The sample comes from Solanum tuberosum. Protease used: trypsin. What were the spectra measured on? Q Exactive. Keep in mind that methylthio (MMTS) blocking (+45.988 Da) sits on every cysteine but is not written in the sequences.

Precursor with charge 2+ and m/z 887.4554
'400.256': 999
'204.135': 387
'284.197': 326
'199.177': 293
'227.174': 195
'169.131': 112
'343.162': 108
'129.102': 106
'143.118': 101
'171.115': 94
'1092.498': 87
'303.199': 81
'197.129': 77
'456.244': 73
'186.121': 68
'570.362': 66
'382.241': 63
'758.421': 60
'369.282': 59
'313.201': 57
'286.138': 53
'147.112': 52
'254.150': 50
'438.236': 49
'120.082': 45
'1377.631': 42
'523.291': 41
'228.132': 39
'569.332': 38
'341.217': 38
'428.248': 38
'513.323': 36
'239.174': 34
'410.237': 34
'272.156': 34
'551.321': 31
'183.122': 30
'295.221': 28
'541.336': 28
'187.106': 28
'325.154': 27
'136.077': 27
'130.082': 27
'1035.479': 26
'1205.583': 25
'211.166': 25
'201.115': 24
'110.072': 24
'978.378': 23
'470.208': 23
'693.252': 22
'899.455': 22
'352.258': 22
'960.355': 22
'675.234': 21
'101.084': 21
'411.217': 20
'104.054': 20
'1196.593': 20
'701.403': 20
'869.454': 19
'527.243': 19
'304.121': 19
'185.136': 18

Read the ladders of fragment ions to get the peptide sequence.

Charge 2+ and m/z 887.4554 put the neutral mass of the precursor at 1772.896 Da.

y series from the C-terminal end, starting value H2O + H+ (19.018):
y1 147.112: +128.094 = K
y2 204.135: +57.023 = G
y3 303.199: +99.064 = V
y4 400.256: +97.057 = P
y6 570.362: +170.106 = a gap (could be A + V, or G + L/I, in either order)
y7 701.403: +131.041 = M
y8 758.421: +57.018 = G
y10 1035.479: +277.058 = a gap (could be C(+45.99) + Q, in either order)
y11 1092.498: +57.019 = G
y12 1205.583: +113.085 = L/I
y14 1377.631: +172.048 = a gap (could be D + G, in either order)
From the final y ion to the full peptide (MH+): 396.27 = an open gap

b ladder, starting at 1.007 for a proton, read from the N-terminus:
b2 227.174: +226.167 = possibly L/I + L/I
b3 284.197: +57.023 = G
b? 569.332: +285.135 = a gap (could be E + R, or V + W, in either order)

Between the cleavages of b 284.197 and y 1377.631, by the precursor mass: 113.08 = L/I

Result: <226.167>GL<172.048>LG<277.058>GM<170.106>PVGK, incomplete where a mass is shown. L is written for L/I.

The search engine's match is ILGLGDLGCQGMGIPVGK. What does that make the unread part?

226.167: IL, 226.168 by calculation
172.048: GD, 172.048 by calculation
277.058: C(mmts)Q, 277.055 by calculation
170.106: GI, 170.106 by calculation
The whole peptide comes to 1772.899 Da, against 1772.896 measured.

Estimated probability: 0.99
Assigned peaks: Imm-M (104.054), y1-H2O (129.102), y1 (147.112), y2-NH3 (187.106), int PV (197.129), a2 (199.177), y2 (204.135), b2 (227.174), int GLG (228.132), int PVG (254.150), b3 (284.197), int LGD (286.138), y3 (303.199), int LGLG (341.217), int GLGD (343.162), y4 (400.256), a6 (541.336), b6-H2O (551.321), b6 (569.332), y6 (570.362), y7 (701.403), y8 (758.421), y9-NH3 (869.454), y10 (1035.479), y11 (1092.498), y12 (1205.583), y14 (1377.631)